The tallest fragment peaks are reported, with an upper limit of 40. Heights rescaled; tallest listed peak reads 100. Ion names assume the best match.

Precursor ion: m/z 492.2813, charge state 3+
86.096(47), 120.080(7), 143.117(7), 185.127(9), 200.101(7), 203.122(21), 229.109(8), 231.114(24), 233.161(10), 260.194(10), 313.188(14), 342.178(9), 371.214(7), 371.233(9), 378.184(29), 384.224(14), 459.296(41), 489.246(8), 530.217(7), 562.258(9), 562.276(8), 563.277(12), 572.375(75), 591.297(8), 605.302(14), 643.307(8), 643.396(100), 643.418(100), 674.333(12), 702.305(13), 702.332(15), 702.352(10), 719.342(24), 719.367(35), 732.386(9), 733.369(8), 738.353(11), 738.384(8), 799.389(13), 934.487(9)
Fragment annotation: y2 +IK 260.194 | y4 +AQ 459.296 | y5 +L 572.375 | y6 +A 643.418 | b2 +MV 231.114 | b3 +F 378.184 | b5 +IN 605.302 | b6 +N 719.367 | y3-NH3 371.233 | b6-NH3 702.332 | a2 203.122 | int IA 185.127 | int AQ 200.101 | int LAQ 313.188 | int INN 342.178 | int ALAQ 384.224 | int FINN 489.246 | L/I immonium 86.096 | F immonium 120.080
Call: MVFINNIALAQIK, probability 0.99
Modifications: none; Calculated monoisotopic mass: 1473.8378 Da; Share of listed intensity explained: 62%; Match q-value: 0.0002; Observed mass: 1473.822 Da; Order not shown by the fragments: M1-V2, I4-N5, A10-Q11, I12-K13

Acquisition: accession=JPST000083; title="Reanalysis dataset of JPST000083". The sample material stems from Homo sapiens. iPSC protein digest analysed without prefractionation on a two-meter monolithic silica C18 capillary column coupled to a TripleTOF 5600; data searched with ProteinPilot, X!Tandem and Comet against UniProt/Swiss-Prot human. Experimental condition: strain: 414C2 induced pluripotent stem cell line; material: cells. The proteins were cleaved with trypsin. Instrument used: TripleTOF 5600.